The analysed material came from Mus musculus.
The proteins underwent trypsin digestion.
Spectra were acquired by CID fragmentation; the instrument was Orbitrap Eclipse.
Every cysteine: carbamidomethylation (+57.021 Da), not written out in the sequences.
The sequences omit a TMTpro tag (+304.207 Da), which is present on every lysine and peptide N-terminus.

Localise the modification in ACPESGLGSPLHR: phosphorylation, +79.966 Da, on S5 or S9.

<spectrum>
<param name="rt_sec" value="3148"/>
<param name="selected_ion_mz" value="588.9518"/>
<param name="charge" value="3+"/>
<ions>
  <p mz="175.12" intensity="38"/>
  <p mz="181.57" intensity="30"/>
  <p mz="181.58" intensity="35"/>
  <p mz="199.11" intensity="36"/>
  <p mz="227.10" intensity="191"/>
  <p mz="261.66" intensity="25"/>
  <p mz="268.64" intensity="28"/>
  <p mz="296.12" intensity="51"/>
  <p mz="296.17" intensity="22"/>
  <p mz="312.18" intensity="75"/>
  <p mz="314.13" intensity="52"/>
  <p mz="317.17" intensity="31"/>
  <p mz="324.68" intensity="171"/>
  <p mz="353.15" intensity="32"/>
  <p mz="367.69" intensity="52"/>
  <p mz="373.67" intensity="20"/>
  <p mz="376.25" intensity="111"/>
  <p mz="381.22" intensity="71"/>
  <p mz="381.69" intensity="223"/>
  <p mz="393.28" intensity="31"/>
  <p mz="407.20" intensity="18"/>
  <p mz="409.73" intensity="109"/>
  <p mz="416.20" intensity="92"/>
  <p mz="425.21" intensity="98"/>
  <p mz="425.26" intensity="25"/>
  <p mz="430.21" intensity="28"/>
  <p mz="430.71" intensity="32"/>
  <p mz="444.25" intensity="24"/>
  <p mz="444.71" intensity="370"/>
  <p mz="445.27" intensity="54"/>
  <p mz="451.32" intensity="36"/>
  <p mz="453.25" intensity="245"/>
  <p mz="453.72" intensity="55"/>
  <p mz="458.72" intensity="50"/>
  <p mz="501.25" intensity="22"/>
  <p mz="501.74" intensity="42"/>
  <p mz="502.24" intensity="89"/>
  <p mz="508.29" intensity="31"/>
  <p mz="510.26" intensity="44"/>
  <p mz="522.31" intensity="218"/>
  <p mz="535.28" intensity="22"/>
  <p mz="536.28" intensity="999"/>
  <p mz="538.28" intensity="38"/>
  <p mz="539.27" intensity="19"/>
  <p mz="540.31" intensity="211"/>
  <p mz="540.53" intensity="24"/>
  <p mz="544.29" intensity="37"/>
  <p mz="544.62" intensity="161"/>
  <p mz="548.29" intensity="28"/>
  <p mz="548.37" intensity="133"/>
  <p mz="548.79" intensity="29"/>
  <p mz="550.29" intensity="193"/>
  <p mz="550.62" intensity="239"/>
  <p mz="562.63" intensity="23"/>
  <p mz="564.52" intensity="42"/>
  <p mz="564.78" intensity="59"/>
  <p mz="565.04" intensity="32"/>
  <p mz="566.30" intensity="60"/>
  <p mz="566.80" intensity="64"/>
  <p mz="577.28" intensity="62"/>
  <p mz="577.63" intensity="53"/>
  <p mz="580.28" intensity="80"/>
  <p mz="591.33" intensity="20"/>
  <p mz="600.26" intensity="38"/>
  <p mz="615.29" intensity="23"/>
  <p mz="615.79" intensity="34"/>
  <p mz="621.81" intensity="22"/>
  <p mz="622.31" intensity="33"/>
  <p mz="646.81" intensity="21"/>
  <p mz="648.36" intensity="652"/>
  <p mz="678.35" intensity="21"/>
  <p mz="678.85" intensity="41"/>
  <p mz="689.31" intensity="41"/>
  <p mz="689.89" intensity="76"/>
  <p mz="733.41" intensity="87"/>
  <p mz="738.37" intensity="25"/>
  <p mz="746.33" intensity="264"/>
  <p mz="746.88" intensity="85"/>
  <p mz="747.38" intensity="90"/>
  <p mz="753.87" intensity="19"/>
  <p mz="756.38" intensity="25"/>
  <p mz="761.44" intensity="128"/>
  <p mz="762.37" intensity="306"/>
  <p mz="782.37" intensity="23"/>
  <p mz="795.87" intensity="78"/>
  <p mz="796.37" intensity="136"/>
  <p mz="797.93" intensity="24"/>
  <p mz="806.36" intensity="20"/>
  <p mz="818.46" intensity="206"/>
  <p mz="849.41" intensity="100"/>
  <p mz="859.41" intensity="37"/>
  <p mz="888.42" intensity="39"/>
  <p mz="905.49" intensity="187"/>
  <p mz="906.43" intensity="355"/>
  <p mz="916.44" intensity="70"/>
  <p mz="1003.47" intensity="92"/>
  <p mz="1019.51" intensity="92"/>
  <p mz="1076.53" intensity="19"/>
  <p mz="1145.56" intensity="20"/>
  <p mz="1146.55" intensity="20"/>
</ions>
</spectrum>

With the modification on S9 there is a fit to y6 at 746.33, b5 at 849.41 and b6 at 906.43; with it on S5 there is not. The site is S9: ACPESGLGS[Phospho]PLHR.

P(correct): 0.99
Peak labels:
y1 175.12
y2 312.18
y3 425.26
y4 522.31
y4^2 261.66
y5 689.31
y6 746.33
y6^2 373.67
y7 859.41
y7^2 430.21
y8 916.44
y8^2 458.72
y9 1003.47
y9^2 502.24
y11^2 615.29
b1 376.25
b2 536.28
b4 762.37
b5 849.41
b6 906.43
b7 1019.51
b8 1076.53
b12^2 795.87
y5-H3PO4 591.33
y5-H3PO4^2 296.17
y6-H3PO4 648.36
y6-H3PO4^2 324.68
y7-H3PO4 761.44
y7-H3PO4^2 381.22
y8-H3PO4 818.46
y8-H3PO4^2 409.73
y9-H3PO4 905.49
y9-H3PO4^2 453.25
y11-H3PO4^2 566.30
b6-H2O 888.42
b9-H3PO4 1145.56
b12-H3PO4^2 746.88
a2 508.29
internal PE-CO 199.11
internal PE 227.10
internal PES-H2O 296.12
internal PES 314.13
y11-H3PO4^2 M+1 566.80
y11^2 M+1 615.79
b12-H3PO4^2 M+1 747.38
b12^2 M+1 796.37
b9-H3PO4 M+1 1146.55